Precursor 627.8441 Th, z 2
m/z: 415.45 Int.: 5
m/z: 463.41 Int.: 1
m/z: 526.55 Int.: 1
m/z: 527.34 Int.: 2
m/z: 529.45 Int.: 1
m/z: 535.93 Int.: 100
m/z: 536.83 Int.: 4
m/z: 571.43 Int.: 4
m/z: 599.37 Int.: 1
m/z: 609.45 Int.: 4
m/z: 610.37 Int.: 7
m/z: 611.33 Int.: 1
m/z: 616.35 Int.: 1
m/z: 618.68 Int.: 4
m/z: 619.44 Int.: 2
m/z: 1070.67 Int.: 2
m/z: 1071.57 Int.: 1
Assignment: IAPDNQSLAVAR
Reliability: 85%
Alternative assignments: none of these (15%)
Chemical formula: C53H91N17O18
Share of listed intensity explained: 76%
Backbone bonds with an ion: 3 of 11
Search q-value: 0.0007
Protein: Sll0325 protein (sll0325, Q55634)
Location: 288-299
Neutral mass: 1253.674 Da
Termini: one end was not made by the enzyme
Order not fixed by the main ion series: P3-S7, L8-R12
Interpreted peaks: 529.45 = y5 | 1070.67 = y10 | 535.93 = y10²⁺ | 571.43 = y11²⁺ | 1071.57 = y10 isotope

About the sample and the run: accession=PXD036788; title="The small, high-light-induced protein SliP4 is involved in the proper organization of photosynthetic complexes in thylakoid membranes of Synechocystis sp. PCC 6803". Organism: Synechocystis sp. PCC 6803. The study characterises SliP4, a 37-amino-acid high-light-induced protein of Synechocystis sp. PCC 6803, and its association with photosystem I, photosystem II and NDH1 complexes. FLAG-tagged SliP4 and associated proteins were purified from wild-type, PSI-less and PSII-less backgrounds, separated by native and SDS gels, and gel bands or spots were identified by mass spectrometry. Proteolytic enzyme: trypsin. Spectrometer: LTQ Orbitrap Velos. Fragment tolerance: 0.5 m/z.